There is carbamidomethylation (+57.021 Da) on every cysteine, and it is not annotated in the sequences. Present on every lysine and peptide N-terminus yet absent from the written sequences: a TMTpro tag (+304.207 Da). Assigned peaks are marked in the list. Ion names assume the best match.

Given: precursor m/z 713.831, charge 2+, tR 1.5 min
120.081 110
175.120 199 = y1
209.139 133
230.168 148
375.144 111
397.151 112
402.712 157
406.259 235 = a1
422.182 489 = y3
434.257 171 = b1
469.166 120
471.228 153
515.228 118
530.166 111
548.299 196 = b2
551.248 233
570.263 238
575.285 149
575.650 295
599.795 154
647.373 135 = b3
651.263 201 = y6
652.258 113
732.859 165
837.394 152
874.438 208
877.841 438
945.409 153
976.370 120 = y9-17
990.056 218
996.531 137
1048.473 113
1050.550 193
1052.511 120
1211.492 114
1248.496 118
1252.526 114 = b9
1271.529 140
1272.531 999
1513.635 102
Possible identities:
1) ENVEGGDCSR [0.99]
Calculated monoisotopic mass: 1425.6479 Da; Bonds covered: 6 of 9; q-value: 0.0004; Precursor neutral mass: 1425.647 Da; Stretches of unproven order: G5-D7, C8-S9

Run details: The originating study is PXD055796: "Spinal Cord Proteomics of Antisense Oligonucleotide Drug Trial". Organism: Homo sapiens. Sample conditions: run type: fraction series; material: spinal cord tissue; extract: high-pH reversed-phase peptide fraction; fraction: 28. Proteins were digested with trypsin. Data were collected with HCD fragmentation on Orbitrap Astral.